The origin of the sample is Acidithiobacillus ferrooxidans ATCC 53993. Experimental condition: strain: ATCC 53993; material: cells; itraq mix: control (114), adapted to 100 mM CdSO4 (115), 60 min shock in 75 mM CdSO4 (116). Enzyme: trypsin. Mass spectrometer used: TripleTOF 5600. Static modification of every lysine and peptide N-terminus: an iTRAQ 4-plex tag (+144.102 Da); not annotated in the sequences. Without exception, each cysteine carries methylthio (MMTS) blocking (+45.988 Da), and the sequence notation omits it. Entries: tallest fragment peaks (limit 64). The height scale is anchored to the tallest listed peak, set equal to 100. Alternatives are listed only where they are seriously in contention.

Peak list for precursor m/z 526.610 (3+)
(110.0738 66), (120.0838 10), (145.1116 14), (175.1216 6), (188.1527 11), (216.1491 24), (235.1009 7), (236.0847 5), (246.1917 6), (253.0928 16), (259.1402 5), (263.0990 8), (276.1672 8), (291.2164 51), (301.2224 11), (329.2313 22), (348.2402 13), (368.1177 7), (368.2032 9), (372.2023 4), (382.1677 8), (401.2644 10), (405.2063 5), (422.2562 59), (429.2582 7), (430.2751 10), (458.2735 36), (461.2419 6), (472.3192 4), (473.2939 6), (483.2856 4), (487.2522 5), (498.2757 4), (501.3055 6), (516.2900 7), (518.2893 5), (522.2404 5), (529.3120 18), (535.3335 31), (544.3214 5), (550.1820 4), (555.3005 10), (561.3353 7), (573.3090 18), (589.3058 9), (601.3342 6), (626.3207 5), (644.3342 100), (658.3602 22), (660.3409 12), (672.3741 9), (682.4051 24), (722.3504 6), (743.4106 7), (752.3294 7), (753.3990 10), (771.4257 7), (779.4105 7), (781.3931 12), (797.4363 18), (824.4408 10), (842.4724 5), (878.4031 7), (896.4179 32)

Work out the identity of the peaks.
291.2164 y1 +K; 422.2562 y2 +M; 535.3335 y3 +L; 682.4051 y4 +F; 797.4363 y5 +D; 216.1491 b1 +A; 329.2313 b2 +L; 458.2735 b3 +E; 529.3120 b4 +A; 644.3342 b5 +D; 781.3931 b6 +H; 896.4179 b7 +D; 522.2404 b8^2 +F; 779.4105 y5-18; 626.3207 b5-18; 878.4031 b7-18; 188.1527 a1; 430.2751 a3; 753.3990 a6; 253.0928 internal-DH; 368.1177 internal-DHD; 110.0738 imm(H)

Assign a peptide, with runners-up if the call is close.
ALEADHDFLMK (confident)

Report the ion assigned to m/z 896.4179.
The m/z 896.4179 peak is b7, meaning the first 7 residues (ALEADHD), charge 1+.

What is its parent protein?
Glutamine synthetase (glnA, P07804), residues 420 to 430.

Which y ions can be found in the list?
y1, y2, y3, y4 and y5.